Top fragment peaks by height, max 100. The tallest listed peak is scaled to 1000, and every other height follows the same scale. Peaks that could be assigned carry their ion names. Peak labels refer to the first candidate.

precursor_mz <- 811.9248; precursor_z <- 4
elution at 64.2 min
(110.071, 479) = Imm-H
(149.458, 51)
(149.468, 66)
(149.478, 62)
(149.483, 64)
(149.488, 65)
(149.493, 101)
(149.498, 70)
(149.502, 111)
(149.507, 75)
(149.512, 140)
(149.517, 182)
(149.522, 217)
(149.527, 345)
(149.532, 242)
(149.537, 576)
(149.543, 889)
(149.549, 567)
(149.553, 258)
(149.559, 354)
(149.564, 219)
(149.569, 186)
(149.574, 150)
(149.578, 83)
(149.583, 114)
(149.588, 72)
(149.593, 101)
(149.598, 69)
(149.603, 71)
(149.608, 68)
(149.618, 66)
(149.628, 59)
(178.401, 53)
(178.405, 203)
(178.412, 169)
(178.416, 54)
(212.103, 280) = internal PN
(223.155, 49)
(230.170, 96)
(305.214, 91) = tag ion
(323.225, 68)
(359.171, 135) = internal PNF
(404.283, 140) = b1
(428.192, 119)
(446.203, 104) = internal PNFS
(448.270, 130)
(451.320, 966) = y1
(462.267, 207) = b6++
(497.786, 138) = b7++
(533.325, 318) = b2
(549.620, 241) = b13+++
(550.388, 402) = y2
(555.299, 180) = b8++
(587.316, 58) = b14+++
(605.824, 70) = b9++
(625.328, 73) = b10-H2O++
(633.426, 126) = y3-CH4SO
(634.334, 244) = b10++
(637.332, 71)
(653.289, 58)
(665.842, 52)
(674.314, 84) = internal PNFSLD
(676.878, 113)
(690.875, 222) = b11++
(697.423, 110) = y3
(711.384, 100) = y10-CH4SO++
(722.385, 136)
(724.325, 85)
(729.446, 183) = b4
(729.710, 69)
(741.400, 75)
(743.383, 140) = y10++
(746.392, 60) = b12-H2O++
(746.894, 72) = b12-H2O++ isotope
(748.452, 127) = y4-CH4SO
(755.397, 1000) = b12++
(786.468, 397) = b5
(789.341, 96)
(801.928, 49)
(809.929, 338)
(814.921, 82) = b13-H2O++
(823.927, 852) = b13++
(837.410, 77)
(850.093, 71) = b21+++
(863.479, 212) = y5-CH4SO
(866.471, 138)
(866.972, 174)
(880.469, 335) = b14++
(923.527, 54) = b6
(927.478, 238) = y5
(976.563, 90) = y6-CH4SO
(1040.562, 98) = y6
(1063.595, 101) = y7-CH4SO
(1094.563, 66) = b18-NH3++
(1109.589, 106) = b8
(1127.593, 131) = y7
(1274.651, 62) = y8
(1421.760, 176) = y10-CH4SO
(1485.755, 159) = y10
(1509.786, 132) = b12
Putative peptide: [TMTpro]-VEPVGHADTGLEHIPNFSLDDM[Oxidation]VK[TMTpro] [99%]
Modifications: a TMTpro tag on the N-terminus, oxidation on M22 and a TMTpro tag on K24 | Theoretical neutral mass: 3243.6731 Da | Mass error: -0.9 ppm | Explained intensity: 54% | Bonds covered: 20 of 23 | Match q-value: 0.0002 | Protein match: Partitioning defective 3 homolog (PARD3, Q8TEW0) | Position in protein: 250-273 | Measured neutral mass: 3243.670 Da

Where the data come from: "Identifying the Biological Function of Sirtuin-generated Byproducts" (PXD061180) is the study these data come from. Material from Homo sapiens was analysed. Recorded for this sample: strain: HCT116; material: cell lysate; extract: soluble fraction after 48-58 °C heat gradient; multiplexed treatments: water control, O-acetyl-ADP-ribose, ADP-ribose, nicotinamide, NAD, AMP (1 mM each). Digestion: trypsin. Acquisition details: instrument Orbitrap Fusion Lumos, fragmentation HCD.